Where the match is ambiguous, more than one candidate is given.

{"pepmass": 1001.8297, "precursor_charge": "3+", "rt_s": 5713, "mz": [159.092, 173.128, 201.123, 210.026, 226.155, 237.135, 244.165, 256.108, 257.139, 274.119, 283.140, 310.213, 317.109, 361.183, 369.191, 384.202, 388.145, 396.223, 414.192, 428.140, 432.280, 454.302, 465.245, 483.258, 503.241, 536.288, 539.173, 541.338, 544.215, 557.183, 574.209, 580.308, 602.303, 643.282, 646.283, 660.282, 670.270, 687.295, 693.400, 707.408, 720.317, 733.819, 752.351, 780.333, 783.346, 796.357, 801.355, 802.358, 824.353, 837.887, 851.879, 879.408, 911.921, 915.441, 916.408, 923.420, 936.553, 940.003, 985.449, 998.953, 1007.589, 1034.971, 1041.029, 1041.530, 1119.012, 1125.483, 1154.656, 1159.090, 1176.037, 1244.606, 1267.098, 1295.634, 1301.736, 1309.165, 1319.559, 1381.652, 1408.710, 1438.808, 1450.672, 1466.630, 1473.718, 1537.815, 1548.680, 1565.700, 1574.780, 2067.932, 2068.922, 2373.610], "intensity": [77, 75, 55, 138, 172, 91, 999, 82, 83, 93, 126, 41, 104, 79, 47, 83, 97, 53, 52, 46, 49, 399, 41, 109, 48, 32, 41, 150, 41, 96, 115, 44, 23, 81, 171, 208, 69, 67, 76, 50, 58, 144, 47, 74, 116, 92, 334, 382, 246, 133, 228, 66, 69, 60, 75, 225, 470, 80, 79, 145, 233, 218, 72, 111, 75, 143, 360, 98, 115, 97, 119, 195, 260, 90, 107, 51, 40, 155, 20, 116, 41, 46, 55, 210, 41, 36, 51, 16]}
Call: DSNAGELHVSDGHFVHFFAPANLSPLPK, near certain, 99%
Modifications: none
Monoisotopic mass: 3002.4675 Da
Error: -0.1 ppm
Matched intensity: 64%
Bond coverage: 17 of 27
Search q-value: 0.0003
Measured neutral mass: 3002.467 Da
Fragment ions: 173.128 is int(LS-CO); 201.123 is int(LS); 226.155 is y2-H2O; 237.135 is int(HV); 244.165 is y2; 283.140 is int(PAN); 317.109 is b3; 384.202 is int(HFV); 388.145 is b4; 396.223 is int(PANL); 428.140 is b5-NH3; 454.302 is y4; 483.258 is int(PANLS); 503.241 is int(HFFA); 541.338 is y5; 557.183 is b6-NH3; 574.209 is b6; 580.308 is int(PANLSP); 660.282 is b13++; 670.270 is b7-NH3; 687.295 is b7; 733.819 is b14++; 783.346 is b15++; 796.357 is a8; 824.353 is b8; 851.879 is b16++; 916.408 is b17-H2O++; 923.420 is b9; 936.553 is y9; 940.003 is y17++; 998.953 is b18++; 1007.589 is y10; 1041.029 is y19++; 1041.530 is y19++ isotope; 1125.483 is b11; 1154.656 is y11; 1159.090 is y21++; 1301.736 is y12; 1319.559 is b13; 1466.630 is b14; 1548.680 is b15-NH3; 1565.700 is b15; 2067.932 is b19; 2068.922 is b19 isotope

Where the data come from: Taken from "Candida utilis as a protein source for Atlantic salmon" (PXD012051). Organism: Salmo salar. Conditions of this sample: material: blood plasma. The protein sample was treated with trypsin for digestion. Acquired on Q Exactive.